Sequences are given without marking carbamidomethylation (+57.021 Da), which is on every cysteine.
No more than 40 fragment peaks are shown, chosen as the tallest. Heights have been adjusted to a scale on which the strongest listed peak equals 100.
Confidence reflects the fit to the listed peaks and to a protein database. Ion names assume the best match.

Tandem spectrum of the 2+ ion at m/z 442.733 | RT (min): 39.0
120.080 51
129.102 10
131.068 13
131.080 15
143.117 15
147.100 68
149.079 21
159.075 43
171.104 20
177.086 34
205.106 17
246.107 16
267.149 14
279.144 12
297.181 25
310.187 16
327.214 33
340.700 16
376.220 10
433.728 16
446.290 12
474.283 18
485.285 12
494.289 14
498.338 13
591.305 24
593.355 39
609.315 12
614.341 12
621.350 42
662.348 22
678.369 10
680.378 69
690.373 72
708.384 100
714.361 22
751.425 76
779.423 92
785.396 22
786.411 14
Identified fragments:
177.086,y2
714.361,y6
785.396,y7
327.214,b3
474.283,b4
621.350,b5
708.384,b6
779.423,b7
159.075,y2-H2O
246.107,y3-H2O
310.187,b3-NH3
690.373,b6-H2O
143.117,a2
446.290,a4
593.355,a5
751.425,a7
433.728,precursor-H2O++
120.080,imm. F
First choice: VARFFSAS [99%]
Mods: none; Matched intensity: 62%; Cleavages seen: 7 of 7; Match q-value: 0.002; Precursor neutral mass: 883.451 Da

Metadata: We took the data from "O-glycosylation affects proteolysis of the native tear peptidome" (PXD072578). Origin (species): Homo sapiens. Experimental condition: material: tear fluid; extract: endogenous peptides (10 kDa filtrate). No enzymatic digestion preceded the measurement of these peptides. Spectra from Orbitrap Eclipse, fragmentation method HCD.